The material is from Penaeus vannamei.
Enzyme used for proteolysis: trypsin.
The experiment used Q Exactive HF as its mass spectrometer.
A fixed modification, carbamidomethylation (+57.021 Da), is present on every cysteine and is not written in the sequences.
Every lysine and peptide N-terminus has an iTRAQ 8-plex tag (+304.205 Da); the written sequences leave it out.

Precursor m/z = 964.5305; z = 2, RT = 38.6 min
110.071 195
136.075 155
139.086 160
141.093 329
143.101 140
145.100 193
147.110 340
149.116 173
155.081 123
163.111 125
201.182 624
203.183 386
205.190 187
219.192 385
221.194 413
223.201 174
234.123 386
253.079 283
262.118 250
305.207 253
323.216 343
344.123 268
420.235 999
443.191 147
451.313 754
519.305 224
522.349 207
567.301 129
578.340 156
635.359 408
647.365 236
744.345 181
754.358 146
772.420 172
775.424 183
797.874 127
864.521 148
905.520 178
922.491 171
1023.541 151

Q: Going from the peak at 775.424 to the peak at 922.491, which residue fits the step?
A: Between the peaks lies a gap of 147.067, matching phenylalanine (F), for which the residue mass is 147.068.

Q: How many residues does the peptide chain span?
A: Peptide length = 11 residues.

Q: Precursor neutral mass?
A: The m/z less the proton mass (1.00728), all multiplied by 2, is 1927.046 Da.

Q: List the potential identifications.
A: DVQQFTPDELK - 99%

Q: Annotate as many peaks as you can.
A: b1 = 420.235, y1 = 451.313, b2 = 519.305, b3 = 647.365, b4 = 775.424, y5 = 905.520, b5 = 922.491, b6 = 1023.541